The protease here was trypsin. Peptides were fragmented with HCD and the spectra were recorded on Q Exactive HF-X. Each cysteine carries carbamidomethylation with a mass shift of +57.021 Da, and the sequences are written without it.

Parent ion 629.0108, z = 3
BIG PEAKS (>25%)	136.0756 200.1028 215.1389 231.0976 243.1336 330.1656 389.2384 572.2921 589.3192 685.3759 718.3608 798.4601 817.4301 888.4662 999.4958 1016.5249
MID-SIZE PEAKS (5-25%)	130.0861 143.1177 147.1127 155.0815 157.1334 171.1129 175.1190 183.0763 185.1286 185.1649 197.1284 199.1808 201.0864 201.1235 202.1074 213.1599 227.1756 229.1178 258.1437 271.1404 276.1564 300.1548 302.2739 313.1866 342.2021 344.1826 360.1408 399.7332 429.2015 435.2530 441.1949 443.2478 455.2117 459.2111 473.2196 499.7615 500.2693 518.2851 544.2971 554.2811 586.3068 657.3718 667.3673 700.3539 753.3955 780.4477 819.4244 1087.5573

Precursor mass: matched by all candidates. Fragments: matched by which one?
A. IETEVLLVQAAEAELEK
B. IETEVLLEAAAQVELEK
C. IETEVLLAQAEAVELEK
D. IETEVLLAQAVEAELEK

Answer: D

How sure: 99%
Explained peaks:
147.1127 → y1
276.1564 → y2
389.2384 → y3
518.2851 → y4
589.3192 → y5
718.3608 → y6
817.4301 → y7
888.4662 → y8
1016.5249 → y9
1087.5573 → y10
657.3718 → y12(2+)
243.1336 → b2
344.1826 → b3
473.2196 → b4
572.2921 → b5
685.3759 → b6
798.4601 → b7
130.0861 → y1-NH3
258.1437 → y2-H2O
500.2693 → y4-H2O
700.3539 → y6-H2O
999.4958 → y9-NH3
499.7615 → y9-H2O(2+)
455.2117 → b4-H2O
554.2811 → b5-H2O
667.3673 → b6-H2O
780.4477 → b7-H2O
215.1389 → a2
544.2971 → a5
143.1177 → int(AV-CO)
157.1334 → int(LA-CO)
171.1129 → int(AV)
183.0763 → int(EA-H2O)
185.1286 → int(LA)
185.1649 → int(VL-CO)
199.1808 → int(LL-CO)
200.1028 → int(AQ)
201.0864 → int(EA)
201.1235 → int(EV-CO)
213.1599 → int(VL)
227.1756 → int(LL)
229.1178 → int(EV)
231.0976 → int(ET)
271.1404 → int(AQA)
300.1548 → int(AVE)
313.1866 → int(LAQ)
330.1656 → int(TEV)
342.2021 → int(EVL)
360.1408 → int(ETE)
443.2478 → int(TEVL)
459.2111 → int(ETEV)